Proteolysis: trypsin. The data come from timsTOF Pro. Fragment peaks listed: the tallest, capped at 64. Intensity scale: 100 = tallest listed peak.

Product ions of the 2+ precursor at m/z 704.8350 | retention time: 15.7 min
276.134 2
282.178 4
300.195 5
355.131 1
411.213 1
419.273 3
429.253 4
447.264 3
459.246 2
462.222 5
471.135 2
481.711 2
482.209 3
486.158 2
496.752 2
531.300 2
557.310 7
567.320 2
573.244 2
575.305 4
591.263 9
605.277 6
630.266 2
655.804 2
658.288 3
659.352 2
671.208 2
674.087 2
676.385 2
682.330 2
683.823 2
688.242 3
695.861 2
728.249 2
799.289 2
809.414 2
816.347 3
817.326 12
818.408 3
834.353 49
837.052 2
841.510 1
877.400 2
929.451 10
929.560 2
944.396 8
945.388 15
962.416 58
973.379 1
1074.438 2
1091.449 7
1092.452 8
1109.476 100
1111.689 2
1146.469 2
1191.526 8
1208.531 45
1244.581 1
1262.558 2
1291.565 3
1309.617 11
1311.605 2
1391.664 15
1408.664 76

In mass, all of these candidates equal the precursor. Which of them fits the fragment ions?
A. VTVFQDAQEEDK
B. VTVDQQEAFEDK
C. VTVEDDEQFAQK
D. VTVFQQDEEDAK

Answer: D

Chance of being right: 0.99
Annotated peaks: 276.134 int FQ | 282.178 b(3)-H2O | 300.195 b(3) | 429.253 b(4)-H2O | 447.264 b(4) | 462.222 y(4) | 481.711 y(8) 2+ | 557.310 b(5)-H2O | 591.263 y(5) | 816.347 y(7)-H2O | 817.326 y(7)-NH3 | 818.408 b(7) | 834.353 y(7) | 929.451 b(8)-H2O | 944.396 y(8)-H2O | 945.388 y(8)-NH3 | 962.416 y(8) | 1092.452 y(9)-NH3 | 1109.476 y(9) | 1191.526 b(10) | 1208.531 y(10) | 1262.558 b(11) | 1309.617 y(11) | 1408.664 p